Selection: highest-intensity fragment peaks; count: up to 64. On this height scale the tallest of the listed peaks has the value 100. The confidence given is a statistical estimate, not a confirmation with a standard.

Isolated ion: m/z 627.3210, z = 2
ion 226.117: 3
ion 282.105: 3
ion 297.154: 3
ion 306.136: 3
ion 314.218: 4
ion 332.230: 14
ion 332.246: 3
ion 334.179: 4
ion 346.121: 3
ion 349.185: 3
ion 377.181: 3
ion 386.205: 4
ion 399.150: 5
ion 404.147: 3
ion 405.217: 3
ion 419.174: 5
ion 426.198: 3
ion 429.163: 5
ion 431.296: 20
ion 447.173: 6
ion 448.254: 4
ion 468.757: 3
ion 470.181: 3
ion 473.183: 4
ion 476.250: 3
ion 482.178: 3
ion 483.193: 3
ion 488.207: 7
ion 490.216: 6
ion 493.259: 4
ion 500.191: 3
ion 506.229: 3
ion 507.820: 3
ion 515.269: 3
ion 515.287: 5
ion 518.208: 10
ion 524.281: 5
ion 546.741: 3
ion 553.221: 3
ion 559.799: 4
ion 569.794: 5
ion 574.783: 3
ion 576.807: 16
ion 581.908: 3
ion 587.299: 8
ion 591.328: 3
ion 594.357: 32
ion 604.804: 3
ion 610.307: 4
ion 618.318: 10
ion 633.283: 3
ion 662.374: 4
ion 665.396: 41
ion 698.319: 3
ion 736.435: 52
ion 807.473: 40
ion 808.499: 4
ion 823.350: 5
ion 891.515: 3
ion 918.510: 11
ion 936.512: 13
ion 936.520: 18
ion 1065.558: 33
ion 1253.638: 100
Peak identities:
- 332.23: y2 +K[Carbamidomethyl]K
- 431.30: y3 +V
- 594.36: y4 +Y
- 665.40: y5 +A
- 736.44: y6 +A
- 807.47: y7 +A
- 936.51: y8 +E
- 468.76: y8++
- 1065.56: y9 +E
- 576.81: y10++ +S
- 447.17: b4
- 518.21: b5 +A
- 823.35: b8 +AAY
- 314.22: y2-H2O
- 918.51: y8-H2O
- 524.28: y9-H2O++
- 429.16: b4-H2O
- 500.19: b5-H2O
- 419.17: a4
- 490.22: a5
- 618.32: precursor-H2O++
- 1253.64: precursor
- 377.18: int. AAAY
- 448.25: int. YVK[Carbamidomethyl]
Matches:
- TSEEAAAYVK[Carbamidomethyl]K, 70%
- none of these, 30%
Measured neutral mass: 1252.627 Da

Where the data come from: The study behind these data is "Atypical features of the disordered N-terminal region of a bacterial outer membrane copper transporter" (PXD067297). Species sampled: Caulobacter vibrioides NA1000. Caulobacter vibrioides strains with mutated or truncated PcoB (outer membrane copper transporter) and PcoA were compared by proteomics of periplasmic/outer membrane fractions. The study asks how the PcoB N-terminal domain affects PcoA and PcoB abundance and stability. Sample details: strain: NA1000; medium: PYE. Peptides were produced with trypsin as the protease. Data were collected on timsTOF Pro.